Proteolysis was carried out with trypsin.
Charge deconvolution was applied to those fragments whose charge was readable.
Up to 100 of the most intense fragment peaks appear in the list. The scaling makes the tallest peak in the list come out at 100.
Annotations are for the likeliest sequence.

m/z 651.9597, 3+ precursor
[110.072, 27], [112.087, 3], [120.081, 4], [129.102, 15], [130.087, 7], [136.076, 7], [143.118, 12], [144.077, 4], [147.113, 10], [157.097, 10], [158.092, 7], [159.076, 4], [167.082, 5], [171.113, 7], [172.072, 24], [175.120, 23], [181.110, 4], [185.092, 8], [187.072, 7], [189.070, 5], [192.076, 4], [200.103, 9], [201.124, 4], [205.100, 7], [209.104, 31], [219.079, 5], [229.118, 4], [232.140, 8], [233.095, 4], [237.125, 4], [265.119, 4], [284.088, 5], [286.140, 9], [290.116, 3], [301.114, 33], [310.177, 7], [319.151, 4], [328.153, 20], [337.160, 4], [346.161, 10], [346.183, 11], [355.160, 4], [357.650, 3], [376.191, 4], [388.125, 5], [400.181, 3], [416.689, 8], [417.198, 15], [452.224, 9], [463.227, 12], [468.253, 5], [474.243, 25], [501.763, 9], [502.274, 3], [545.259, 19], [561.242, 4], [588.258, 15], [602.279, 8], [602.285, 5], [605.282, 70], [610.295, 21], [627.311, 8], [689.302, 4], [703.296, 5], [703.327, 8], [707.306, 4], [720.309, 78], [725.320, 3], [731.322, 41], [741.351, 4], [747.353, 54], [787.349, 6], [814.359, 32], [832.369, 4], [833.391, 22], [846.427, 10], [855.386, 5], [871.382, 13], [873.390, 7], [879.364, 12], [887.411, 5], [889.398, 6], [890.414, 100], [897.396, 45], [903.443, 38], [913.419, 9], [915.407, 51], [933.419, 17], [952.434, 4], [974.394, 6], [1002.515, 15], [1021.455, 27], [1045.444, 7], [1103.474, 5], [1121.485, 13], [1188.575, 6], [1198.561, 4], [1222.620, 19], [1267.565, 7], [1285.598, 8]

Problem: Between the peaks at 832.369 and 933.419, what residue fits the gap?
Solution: Observed difference: 101.050. Matching residue: threonine (T). Residue mass: 101.048.

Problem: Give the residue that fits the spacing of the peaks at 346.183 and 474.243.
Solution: The gap comes to 128.060. The residue that fits is glutamine (Q), residue mass 128.059.

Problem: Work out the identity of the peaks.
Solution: 175.120 (y1) | 232.140 (y2) | 346.183 (y3) | 474.243 (y4) | 605.282 (y5) | 720.309 (y6) | 833.391 (y7) | 890.414 (y8) | 1021.455 (y9) | 873.390 (y16 2+) | 209.104 (b2) | 346.161 (b3) | 417.198 (b4) | 545.259 (b5) | 602.279 (b6) | 731.322 (b7) | 832.369 (b8) | 416.689 (b8 2+) | 933.419 (b9) | 1121.485 (b11) | 561.242 (b11 2+) | 158.092 (y1-NH3) | 588.258 (y5-NH3) | 328.153 (b3-H2O) | 357.650 (b7-NH3 2+) | 814.359 (b8-H2O) | 915.407 (b9-H2O) | 1103.474 (b11-H2O) | 181.110 (a2) | 703.327 (a7) | 143.118 (int. GL-CO) | 144.077 (int. NG-CO) | 159.076 (int. GE-CO) | 171.113 (int. GL) | 172.072 (int. NG) | 187.072 (int. GE) | 189.070 (int. MG) | 200.103 (int. AQ) | 201.124 (int. LD-CO) | 205.100 (int. TM-CO) | 229.118 (int. LD) | 233.095 (int. TM) | 286.140 (int. GLD) | 290.116 (int. TMG) | 337.160 (int. HAQ) | 110.072 (Imm-H) | 112.087 (Imm-R-NH3)

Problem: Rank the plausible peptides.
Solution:
1) AHHAQGETTMGLDMQNGR, 99%

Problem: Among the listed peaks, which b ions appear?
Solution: b2, b3, b4, b5, b6, b7, b8, b9 and b11.